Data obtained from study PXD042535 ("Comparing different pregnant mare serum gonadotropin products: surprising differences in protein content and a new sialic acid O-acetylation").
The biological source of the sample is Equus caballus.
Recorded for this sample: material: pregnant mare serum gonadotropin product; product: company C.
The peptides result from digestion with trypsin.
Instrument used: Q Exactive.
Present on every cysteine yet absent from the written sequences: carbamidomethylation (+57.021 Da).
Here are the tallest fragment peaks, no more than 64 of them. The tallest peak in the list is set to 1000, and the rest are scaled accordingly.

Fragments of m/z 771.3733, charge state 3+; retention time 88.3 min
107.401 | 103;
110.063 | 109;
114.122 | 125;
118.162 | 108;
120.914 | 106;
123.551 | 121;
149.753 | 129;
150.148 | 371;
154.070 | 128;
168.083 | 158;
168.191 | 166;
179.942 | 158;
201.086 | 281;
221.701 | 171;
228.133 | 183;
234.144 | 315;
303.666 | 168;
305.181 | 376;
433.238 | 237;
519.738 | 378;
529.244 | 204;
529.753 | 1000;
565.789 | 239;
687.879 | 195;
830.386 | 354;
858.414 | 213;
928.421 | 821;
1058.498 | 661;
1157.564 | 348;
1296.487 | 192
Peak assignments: y2+ at 234.144; y3+ at 305.181; y4+ at 433.238; y8+ at 928.421; b2+ at 201.086; b8+ at 830.386; b10+ at 1058.498; b10++ at 529.753; b11+ at 1157.564; y9-H2O++ at 519.738; internal VQ at 228.133
Top candidate: AEDKDASLLDVVQGYM(ox)QQASK, probability 0.90
Molecular formula: C97H158N26O37S; Calculated monoisotopic mass: 2311.1002 Da; Matched intensity: 61%; Bonds covered: 8 of 20; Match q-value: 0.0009; Precursor neutral mass: 2311.098 Da